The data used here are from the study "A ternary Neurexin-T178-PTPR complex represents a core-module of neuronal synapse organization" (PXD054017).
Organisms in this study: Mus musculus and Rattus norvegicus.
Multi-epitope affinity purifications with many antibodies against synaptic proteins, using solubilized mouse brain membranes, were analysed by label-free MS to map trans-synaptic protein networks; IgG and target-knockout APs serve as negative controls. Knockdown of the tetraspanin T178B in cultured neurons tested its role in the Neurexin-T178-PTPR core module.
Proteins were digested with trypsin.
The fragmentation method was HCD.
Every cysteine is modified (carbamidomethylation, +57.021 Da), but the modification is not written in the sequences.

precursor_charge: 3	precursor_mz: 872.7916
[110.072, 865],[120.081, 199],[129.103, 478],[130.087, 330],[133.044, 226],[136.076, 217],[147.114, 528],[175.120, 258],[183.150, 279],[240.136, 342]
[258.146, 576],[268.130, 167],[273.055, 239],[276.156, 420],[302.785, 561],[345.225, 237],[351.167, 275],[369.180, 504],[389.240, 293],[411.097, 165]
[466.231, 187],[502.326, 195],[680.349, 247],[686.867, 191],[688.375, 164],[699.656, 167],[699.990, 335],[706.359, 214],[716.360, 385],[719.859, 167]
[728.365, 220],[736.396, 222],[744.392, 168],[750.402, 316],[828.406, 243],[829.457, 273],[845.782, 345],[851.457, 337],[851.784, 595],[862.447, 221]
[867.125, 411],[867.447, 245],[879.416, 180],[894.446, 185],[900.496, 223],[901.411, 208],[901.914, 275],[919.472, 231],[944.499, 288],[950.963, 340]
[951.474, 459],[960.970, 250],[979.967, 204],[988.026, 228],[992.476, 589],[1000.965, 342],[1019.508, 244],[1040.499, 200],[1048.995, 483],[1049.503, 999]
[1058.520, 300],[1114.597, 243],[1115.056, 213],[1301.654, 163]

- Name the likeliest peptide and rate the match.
  1. [Gln->pyro-Glu]-QGVTPLHLASQEGHTDM[Oxidation]VTLLLEK (confidence 99%)

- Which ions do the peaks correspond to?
  1049.50,b20-17^2+
110.07,H immonium
851.78,precursor-64^3+ 13C
992.48,b19-18^2+
258.15,y2-18
147.11,y1
369.18,b4
1049.00,b20-18^2+
129.10,y1-18
276.16,y2
240.14,a3
950.96,b18^2+
851.46,precursor-64^3+
130.09,y1-17
389.24,y3
901.91,b17^2+ 13C
351.17,b4-18
829.46,b8
1019.51,y18^2+
900.50,b9
862.45,y16-64^2+
901.41,b17^2+
502.33,y4
686.87,y12^2+
466.23,b5
894.45,y16^2+
719.86,b14^2+
268.13,b3
1301.65,b13